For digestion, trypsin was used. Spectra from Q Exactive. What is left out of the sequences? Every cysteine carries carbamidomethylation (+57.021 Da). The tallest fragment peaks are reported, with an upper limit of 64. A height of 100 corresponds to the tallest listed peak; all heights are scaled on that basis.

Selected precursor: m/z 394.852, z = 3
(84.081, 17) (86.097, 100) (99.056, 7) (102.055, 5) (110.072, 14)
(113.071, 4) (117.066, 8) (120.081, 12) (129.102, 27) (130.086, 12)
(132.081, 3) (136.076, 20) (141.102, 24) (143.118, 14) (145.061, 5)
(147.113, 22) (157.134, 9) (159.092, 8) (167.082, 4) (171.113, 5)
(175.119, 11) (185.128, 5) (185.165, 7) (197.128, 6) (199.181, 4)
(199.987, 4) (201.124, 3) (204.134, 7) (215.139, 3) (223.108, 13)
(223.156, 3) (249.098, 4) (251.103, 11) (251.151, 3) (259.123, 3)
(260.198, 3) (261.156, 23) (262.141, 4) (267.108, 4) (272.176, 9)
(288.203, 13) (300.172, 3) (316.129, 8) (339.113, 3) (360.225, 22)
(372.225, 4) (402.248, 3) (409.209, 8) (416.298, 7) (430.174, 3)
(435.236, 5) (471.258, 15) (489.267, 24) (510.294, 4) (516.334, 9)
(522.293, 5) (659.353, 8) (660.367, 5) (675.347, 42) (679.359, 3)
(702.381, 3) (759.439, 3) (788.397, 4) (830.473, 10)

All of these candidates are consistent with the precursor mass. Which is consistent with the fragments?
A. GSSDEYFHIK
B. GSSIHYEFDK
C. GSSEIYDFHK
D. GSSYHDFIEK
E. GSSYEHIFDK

Choose E, GSSYEHIFDK.

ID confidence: 99%
Peaks accounted for: 84.081 is imm K-NH3; 86.097 is imm L/I; 102.055 is imm E; 110.072 is imm H; 117.066 is a2; 120.081 is imm F; 129.102 is y1-H2O; 130.086 is y1-NH3; 136.076 is imm Y; 145.061 is b2; 147.113 is y1; 262.141 is y2; 409.209 is y3; 430.174 is internal YEH; 522.293 is y4; 659.353 is y5; 788.397 is y6
Probably mixed in: AVAIAVEDIRK [z=3] - 171.113 is b2; 416.298 is y3; 660.367 is y5; 759.439 is y6; 830.473 is y7